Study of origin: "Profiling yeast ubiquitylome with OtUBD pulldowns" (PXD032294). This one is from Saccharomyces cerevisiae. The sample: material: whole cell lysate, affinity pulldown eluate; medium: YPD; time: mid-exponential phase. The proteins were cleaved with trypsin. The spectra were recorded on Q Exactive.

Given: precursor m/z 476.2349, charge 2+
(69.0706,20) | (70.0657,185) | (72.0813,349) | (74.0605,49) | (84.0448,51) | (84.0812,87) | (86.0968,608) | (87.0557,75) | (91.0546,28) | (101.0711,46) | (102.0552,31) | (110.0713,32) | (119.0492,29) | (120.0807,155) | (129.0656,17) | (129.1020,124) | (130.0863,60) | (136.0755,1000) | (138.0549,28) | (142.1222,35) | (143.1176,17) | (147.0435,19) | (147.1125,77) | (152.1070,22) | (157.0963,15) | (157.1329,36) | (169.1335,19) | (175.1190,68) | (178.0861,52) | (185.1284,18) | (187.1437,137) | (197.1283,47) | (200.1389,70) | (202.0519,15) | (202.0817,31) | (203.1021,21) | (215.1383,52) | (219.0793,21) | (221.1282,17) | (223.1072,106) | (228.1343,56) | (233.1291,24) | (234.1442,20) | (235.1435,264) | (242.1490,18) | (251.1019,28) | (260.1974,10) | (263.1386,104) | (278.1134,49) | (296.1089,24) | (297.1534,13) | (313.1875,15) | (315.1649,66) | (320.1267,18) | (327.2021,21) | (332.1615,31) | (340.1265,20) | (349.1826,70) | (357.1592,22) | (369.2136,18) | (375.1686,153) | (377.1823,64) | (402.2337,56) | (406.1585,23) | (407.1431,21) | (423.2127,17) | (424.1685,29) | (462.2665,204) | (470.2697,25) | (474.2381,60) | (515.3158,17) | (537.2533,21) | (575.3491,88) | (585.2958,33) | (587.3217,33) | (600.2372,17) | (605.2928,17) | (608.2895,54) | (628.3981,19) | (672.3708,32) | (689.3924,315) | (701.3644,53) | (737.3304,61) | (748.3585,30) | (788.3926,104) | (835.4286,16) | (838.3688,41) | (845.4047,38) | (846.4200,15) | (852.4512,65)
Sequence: LTEAIQC(+45.99)K
Match confidence: 99%
Not ruled out: n/a
PTMs: methylthio (MMTS) blocking on C7
Chemical formula: C39H70N10O13S2
Precursor mass error: -1.3 ppm
Backbone bonds with an ion: 7 of 7
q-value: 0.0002
Organism: Saccharomyces cerevisiae
Observed mass: 950.455 Da
Fragment ions: 147.1125 y1, 296.1089 y2, 424.1685 y3, 537.2533 y4, 608.2895 y5, 737.3304 y6, 838.3688 y7, 215.1383 b2, 129.1020 y1-H2O, 130.0863 y1-NH3, 406.1585 y3-H2O, 407.1431 y3-NH3, 197.1283 b2-H2O, 187.1437 a2, 74.0605 Imm-T, 84.0448 Imm-E-H2O, 84.0812 Imm-K-NH3, 86.0968 Imm-L/I, 101.0711 Imm-Q, 102.0552 Imm-E
Probably mixed in: VYNIISSR, charge 2, m/z 476.27; its peaks: 175.1190 y1, 263.1386 b2, 349.1826 y3, 377.1823 b3, 462.2665 y4, 575.3491 y5, 689.3924 y6, 852.4512 y7